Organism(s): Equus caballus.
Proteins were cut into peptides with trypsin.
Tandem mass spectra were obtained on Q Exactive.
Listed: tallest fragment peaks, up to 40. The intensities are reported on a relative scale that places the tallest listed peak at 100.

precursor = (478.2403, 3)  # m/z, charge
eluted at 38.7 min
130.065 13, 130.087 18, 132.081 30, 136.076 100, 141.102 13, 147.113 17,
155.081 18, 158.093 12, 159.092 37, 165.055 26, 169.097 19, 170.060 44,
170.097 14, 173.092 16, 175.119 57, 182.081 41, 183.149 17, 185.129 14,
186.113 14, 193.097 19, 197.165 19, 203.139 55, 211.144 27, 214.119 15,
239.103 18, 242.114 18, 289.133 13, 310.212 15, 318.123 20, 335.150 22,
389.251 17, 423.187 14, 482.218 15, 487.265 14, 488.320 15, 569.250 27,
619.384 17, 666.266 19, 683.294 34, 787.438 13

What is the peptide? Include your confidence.
KLYTIMNSFC[Carbamidomethyl]R (firm, 99%)

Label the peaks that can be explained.
y1 175.12, y2 335.15, y3 482.22, y4 569.25, y5 683.29, b5 619.38, y1-17 158.09, y2-17 318.12, y5-17 666.27, immonium Y 136.08

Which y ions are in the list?
y1, y2, y3, y4 and y5.

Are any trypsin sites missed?
1, on the C-terminal side of K1.

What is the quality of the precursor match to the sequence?
The calculated m/z equals 478.2407; accordingly, the error equals -0.8 ppm.

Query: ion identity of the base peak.
The m/z 136.076 peak is immonium Y, meaning the immonium ion of tyrosine.